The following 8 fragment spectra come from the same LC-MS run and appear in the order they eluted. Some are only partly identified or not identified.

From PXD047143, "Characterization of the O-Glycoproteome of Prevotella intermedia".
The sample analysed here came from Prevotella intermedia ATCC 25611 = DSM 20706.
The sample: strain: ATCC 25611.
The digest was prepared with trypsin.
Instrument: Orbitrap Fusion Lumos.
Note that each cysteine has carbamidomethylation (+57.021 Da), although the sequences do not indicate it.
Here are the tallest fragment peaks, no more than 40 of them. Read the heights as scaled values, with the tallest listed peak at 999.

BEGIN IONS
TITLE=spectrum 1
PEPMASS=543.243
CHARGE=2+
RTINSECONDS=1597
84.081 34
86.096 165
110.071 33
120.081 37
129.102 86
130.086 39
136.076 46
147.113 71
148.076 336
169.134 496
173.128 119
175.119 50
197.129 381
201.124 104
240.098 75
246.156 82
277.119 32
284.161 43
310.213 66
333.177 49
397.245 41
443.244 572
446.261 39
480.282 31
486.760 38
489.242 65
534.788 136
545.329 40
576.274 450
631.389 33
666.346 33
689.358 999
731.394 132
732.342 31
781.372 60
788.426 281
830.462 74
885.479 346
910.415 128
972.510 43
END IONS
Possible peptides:
  [+27.9949]-FEDGEYGIK - 75%
  another sequence or form - 25%
Interpreted peaks: {"y_1": 147.113, "y_4": 480.282, "y_6": 666.346, "y_7": 781.372, "y_8": 910.415, "y_1-18": 129.102, "y_1-17": 130.086, "a_1": 148.076, "a_2": 277.119, "K-17 immonium": 84.081, "L/I immonium": 86.096, "F immonium": 120.081, "Y immonium": 136.076}

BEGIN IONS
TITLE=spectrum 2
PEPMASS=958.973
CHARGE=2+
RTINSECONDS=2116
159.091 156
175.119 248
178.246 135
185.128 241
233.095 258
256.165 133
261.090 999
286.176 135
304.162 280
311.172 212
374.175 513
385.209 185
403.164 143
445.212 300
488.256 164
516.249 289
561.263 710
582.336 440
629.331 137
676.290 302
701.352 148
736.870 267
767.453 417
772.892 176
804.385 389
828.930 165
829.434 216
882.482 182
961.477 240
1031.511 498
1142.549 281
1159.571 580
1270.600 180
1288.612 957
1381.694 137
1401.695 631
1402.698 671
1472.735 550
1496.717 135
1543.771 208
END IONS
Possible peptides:
  MELAALEQAK[+27.9949]KDQEER - 90%
Modifications: formylation on K10
Backbone bonds with an ion: 12 of 15
Order not fixed by the main ion series: M1-E2, A9-K10, Q13-E14
Interpreted peaks: {"y_1": 175.119, "y_2": 304.162, "y_4": 561.263, "y_5": 676.290, "y_6": 804.385, "y_8": 1031.511, "y_9": 1159.571, "y_10": 1288.612, "y_11": 1401.695, "y_11^2+": 701.352, "y_12": 1472.735, "y_12^2+": 736.870, "y_13": 1543.771, "y_14^2+": 828.930, "b_2": 261.090, "b_3": 374.175, "b_4": 445.212, "b_5": 516.249, "b_6": 629.331, "y_9-17": 1142.549, "y_10-18": 1270.600, "a_2": 233.095, "a_5": 488.256, "internal LA": 185.128, "internal LAA": 256.165, "internal ELAA": 385.209, "y_14^2+ 13C": 829.434, "y_11 13C": 1402.698}

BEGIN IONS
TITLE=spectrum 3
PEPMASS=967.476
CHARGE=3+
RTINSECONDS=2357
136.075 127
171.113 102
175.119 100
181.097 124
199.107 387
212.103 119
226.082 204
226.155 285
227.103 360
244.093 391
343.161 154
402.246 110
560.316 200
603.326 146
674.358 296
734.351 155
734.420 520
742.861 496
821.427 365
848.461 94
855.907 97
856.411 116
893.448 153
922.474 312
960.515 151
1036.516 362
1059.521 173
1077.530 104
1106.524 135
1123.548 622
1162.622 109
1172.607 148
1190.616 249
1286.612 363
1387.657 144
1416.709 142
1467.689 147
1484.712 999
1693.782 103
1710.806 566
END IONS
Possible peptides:
  [+42.0106]-SNVNPKPNPSLPEPTYSNTFNGTGGIR - 90%
Modifications: acetylation on the N-terminus
Backbone bonds with an ion: 16 of 26
Order not fixed by the main ion series: S1-N2, N4-N8, P9-S10, P12-E13, G22-T23, G24-I26
Interpreted peaks: {"y_1": 175.119, "y_4": 402.246, "y_6": 560.316, "y_7": 674.358, "y_8": 821.427, "y_9": 922.474, "y_10": 1036.516, "y_11": 1123.548, "y_12": 1286.612, "y_13": 1387.657, "y_14": 1484.712, "y_14^2+": 742.861, "y_16": 1710.806, "y_16^2+": 855.907, "b_2": 244.093, "b_3": 343.161, "b_8": 893.448, "b_10": 1077.530, "b_11": 1190.616, "b_13": 1416.709, "y_11-17": 1106.524, "y_14-17": 1467.689, "y_14-17^2+": 734.351, "y_16-17": 1693.782, "b_2-18": 226.082, "b_10-18": 1059.521, "b_11-18": 1172.607, "a_11": 1162.622, "internal GI": 171.113, "internal PT-18": 181.097, "internal PT": 199.107, "internal NP": 212.103, "internal PK": 226.155, "internal PE": 227.103, "Y immonium": 136.075, "y_16^2+ 13C": 856.411}

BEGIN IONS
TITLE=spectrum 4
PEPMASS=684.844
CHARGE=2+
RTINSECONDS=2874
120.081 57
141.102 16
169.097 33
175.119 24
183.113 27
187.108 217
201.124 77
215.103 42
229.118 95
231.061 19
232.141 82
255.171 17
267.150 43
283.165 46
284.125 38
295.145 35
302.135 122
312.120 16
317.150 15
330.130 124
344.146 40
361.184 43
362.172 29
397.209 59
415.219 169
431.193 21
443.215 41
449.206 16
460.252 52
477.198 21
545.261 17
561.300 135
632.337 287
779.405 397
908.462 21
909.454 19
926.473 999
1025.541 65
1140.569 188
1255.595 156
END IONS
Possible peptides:
  IDN[+0.9840]VFFATVEGR - 99%
Modifications: deamidation on N3
Backbone bonds with an ion: 11 of 11
Order not fixed by the main ion series: none
Interpreted peaks: {"y_1": 175.119, "y_2": 232.141, "y_3": 361.184, "y_4": 460.252, "y_5": 561.300, "y_6": 632.337, "y_7": 779.405, "y_8": 926.473, "y_9": 1025.541, "y_10": 1140.569, "y_11": 1255.595, "b_2": 229.118, "b_3": 344.146, "b_4": 443.215, "y_8-18": 908.462, "y_8-17": 909.454, "a_2": 201.124, "a_4": 415.219, "internal N[+0.9840]V-28": 187.108, "internal N[+0.9840]V": 215.103, "internal DN[+0.9840]": 231.061, "internal FF-28": 267.150, "internal FF": 295.145, "internal DN[+0.9840]V": 330.130, "internal N[+0.9840]VF": 362.172, "internal DN[+0.9840]VF": 477.198, "F immonium": 120.081}

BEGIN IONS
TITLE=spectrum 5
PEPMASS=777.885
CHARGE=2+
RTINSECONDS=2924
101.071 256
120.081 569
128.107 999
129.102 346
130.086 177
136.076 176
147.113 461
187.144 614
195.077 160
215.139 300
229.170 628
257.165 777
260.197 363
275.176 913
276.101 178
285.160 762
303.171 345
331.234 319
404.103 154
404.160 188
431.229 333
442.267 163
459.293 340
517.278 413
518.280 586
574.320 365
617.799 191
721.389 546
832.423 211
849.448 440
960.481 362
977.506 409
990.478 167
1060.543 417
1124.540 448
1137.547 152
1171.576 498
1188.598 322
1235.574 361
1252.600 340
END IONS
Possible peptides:
  [+42.0106]-LFQM[+15.9949]QQFDQALK - 60%
  another sequence or form - 40%
Interpreted peaks: {"y_1": 147.113, "y_2": 260.197, "y_3": 331.234, "y_4": 459.293, "y_5": 574.320, "y_6": 721.389, "y_7": 849.448, "y_8": 977.506, "y_9": 1124.540, "y_10": 1252.600, "b_2": 303.171, "b_3": 431.229, "y_1-18": 129.102, "y_1-17": 130.086, "y_4-17": 442.267, "y_7-17": 832.423, "y_8-17": 960.481, "y_9-64": 1060.543, "y_10-64": 1188.598, "y_10-17": 1235.574, "y_10-18^2+": 617.799, "b_2-18": 285.160, "a_1": 128.107, "a_2": 275.176, "internal QM[+15.9949]": 276.101, "internal QM[+15.9949]Q": 404.160, "Q immonium": 101.071, "F immonium": 120.081}

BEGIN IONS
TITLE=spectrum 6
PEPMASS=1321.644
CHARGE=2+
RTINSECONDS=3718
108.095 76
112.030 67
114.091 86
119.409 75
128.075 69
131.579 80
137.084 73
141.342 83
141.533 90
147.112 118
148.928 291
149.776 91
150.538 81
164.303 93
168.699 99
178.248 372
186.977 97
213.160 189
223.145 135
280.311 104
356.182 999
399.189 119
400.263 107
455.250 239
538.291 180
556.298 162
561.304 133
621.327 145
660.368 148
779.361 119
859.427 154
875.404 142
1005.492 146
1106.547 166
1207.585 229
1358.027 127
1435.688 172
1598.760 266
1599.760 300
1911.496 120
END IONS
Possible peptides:
  [+42.0106]-VVDVTTNSSVYDITTSEEVDWLK - 90%
Modifications: acetylation on the N-terminus
Backbone bonds with an ion: 11 of 22
Order not fixed by the main ion series: V1-D3, T6-V10, D12-I13, S16-E18, D20-L22
Interpreted peaks: {"y_1": 147.112, "y_4": 561.304, "y_5": 660.368, "y_8": 1005.492, "y_9": 1106.547, "y_13": 1598.760, "b_3": 356.182, "b_4": 455.250, "b_5": 556.298, "b_11": 1207.585, "b_13": 1435.688, "b_2-18": 223.145, "b_5-18": 538.291, "a_1": 114.091, "a_2": 213.160, "y_13 13C": 1599.760}

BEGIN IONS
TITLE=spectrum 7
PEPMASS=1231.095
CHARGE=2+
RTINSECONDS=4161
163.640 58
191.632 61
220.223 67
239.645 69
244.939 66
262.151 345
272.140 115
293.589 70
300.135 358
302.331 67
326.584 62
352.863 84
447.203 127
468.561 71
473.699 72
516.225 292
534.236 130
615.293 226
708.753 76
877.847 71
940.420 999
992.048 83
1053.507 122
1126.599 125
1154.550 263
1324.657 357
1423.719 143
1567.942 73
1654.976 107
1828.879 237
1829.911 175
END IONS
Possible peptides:
  [+26.0157]-SWFSVGNSFVGLTIPYMTADSR - 40%
  another sequence or form - 60%
Interpreted peaks: {"y_2": 262.151, "y_8": 940.420, "y_9": 1053.507, "y_10": 1154.550, "y_12": 1324.657, "y_13": 1423.719, "y_17": 1828.879, "b_2": 300.135, "b_3": 447.203, "b_4": 534.236, "b_4-18": 516.225, "b_5-18": 615.293, "a_2": 272.140}

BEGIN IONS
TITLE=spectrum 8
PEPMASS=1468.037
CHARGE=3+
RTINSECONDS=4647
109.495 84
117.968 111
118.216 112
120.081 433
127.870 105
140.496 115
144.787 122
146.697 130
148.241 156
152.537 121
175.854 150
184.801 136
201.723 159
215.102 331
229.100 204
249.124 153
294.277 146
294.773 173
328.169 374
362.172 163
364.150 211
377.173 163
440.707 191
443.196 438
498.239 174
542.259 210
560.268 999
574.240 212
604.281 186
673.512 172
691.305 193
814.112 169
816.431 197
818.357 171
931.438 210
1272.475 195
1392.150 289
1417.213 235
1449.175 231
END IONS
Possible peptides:
  VDFTPMVDMLMLLITFFMLCTSLSKPSTM[+15.9949]ELTMPSNDK picked at isotope +1 - 15%
  VDFTPM[+15.9949]VDMLMLLITFFMLCTSLSKPSTMELTMPSNDK picked at isotope +1 - 10%
  VDFTPMVDMLM[+15.9949]LLITFFMLCTSLSKPSTMELTMPSNDK picked at isotope +1 - 10%
  VDFTPMVDM[+15.9949]LMLLITFFMLCTSLSKPSTMELTMPSNDK picked at isotope +1 - 10%
  another sequence or form - 55%
The doubt is over which residue is modified.
Interpreted peaks for the first candidate: {"b_2": 215.102, "b_3": 362.172, "b_5": 560.268, "b_6": 691.305, "b_5-18": 542.259, "internal PMV": 328.169, "internal DFT": 364.150, "internal PMVD": 443.196, "internal PMVDM": 574.240, "F immonium": 120.081}